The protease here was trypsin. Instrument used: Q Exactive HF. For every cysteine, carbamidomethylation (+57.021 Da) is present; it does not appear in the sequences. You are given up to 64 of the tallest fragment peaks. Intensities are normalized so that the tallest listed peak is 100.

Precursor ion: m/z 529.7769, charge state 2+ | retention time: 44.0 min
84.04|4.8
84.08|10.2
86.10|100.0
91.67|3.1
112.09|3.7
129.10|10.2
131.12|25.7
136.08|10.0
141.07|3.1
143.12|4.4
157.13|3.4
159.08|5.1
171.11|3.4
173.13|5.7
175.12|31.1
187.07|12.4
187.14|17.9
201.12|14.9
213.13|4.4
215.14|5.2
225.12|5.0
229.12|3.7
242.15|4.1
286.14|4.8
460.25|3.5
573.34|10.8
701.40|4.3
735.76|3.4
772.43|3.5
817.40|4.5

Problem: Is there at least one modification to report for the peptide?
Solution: No reportable modification.

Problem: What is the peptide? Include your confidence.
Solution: LQEDLGIDR, secure, 99%

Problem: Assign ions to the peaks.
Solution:
84.04 imm E-H2O
86.10 imm L/I
112.09 imm R-NH3
143.12 internal LG-CO
171.11 internal LG
175.12 y1
201.12 internal DL-CO
225.12 b2-NH3
229.12 internal DL
242.15 b2
286.14 internal DLG
460.25 y4
573.34 y5
817.40 y7

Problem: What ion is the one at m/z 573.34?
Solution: For m/z 573.34, the assignment is y5: the last 5 residues (LGIDR), charge 1+.